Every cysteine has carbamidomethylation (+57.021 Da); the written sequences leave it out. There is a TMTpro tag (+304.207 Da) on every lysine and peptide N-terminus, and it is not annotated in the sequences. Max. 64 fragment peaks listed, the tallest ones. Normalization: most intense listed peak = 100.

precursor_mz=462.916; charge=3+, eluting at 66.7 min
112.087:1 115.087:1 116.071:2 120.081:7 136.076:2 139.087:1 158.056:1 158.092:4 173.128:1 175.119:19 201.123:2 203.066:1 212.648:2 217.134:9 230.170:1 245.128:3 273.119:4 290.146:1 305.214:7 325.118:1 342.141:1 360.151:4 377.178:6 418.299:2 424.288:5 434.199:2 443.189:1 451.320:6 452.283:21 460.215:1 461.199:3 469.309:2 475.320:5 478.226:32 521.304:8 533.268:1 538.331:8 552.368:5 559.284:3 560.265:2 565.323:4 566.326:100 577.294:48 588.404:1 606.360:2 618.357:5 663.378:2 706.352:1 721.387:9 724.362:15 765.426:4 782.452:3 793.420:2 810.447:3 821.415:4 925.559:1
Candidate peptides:
  FNPFVTSDR (0.99)
Modified residues: only the fixed ones | Elemental formula: C57[13C]7H96N14[15N]2O18 | Matched intensity: 82% | Measured neutral mass: 1385.726 Da | Residues the ladder does not order: none
Interpreted peaks: 566.326 b2, 577.294 y5, 478.226 y4, 452.283 b1, 175.119 y1, 724.362 y6, 217.134 int. PF-CO, 538.331 a2, 305.214 whole tag, 120.081 Imm-F, 377.178 y3, 424.288 a1, 821.415 y7, 273.119 y2-NH3, 360.151 y3-NH3, 158.092 y1-NH3, 810.447 b4, 559.284 y5-H2O, 461.199 y4-NH3, 782.452 a4, 245.128 int. PF, 793.420 b4-NH3, 663.378 b3, 201.123 int. VT, 560.265 y5-NH3, 290.146 y2, 112.087 Imm-R-NH3, 460.215 y4-H2O, 173.128 int. VT-CO, 706.352 y6-H2O, 203.066 int. SD

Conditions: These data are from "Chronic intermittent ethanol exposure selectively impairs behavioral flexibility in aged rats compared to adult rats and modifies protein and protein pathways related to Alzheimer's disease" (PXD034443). organism=Rattus norvegicus. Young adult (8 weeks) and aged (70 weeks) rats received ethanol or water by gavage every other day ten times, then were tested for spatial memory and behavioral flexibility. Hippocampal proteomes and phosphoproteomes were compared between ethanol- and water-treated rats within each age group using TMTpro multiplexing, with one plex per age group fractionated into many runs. Recorded for this sample: material: hippocampus; time: aged (70 weeks old at start); tmt mix: ethanol gavage and water gavage rats; fraction: 12. Protease for the digest: trypsin. The instrument in this experiment was Q Exactive HF.